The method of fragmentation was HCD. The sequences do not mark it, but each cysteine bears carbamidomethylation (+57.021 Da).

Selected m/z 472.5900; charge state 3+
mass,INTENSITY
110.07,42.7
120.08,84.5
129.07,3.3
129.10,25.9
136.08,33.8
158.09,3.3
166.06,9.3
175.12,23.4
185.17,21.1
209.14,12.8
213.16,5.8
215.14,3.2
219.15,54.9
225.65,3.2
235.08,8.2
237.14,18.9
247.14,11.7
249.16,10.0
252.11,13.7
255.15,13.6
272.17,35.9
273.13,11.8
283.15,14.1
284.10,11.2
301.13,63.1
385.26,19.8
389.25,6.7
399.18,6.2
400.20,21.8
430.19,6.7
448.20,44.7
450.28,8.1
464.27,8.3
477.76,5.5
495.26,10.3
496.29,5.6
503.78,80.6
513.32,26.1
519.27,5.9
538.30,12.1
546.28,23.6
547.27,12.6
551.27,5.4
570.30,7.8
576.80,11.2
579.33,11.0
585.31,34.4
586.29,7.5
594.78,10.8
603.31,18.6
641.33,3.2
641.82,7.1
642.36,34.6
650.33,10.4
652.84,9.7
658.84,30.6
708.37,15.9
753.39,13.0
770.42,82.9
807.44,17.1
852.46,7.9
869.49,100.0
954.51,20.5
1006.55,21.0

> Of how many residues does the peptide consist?
11 residues long.

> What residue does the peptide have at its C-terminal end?
R = arginine.

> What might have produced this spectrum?
1) VFYHVQEQLPR: 90%

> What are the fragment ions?
y_7+: 869.49
immonium F: 120.08
y_6+: 770.42
y_8++: 503.78
internal YH: 301.13
a_2+: 219.15
internal FYH: 448.20
immonium H: 110.07
y_2+: 272.17
y_5+: 642.36
y_9++: 585.31
immonium Y: 136.08
y_10++: 658.84
y_4+: 513.32
y_1+: 175.12
internal YHV: 400.20
y_8+: 1006.55
y_3+: 385.26
internal HV: 237.14
y_2-NH3+: 255.15
y_6-NH3+: 753.39
internal HV-CO: 209.14
b_4+: 547.27
internal YH-CO: 273.13
b_2+: 247.14
y_9-NH3++: 576.80
y_10-NH3++: 650.33
y_8-NH3++: 495.26
y_7-NH3+: 852.46
a_4+: 519.27
y_4-NH3+: 496.29
y_1-NH3+: 158.09

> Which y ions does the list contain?
y1, y2, y3, y4, y5, y6, y7, y8, y9 and y10.

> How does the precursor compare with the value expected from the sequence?
Calculated m/z: 472.5859; error: +8.8 ppm.

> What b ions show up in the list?
b2 and b4.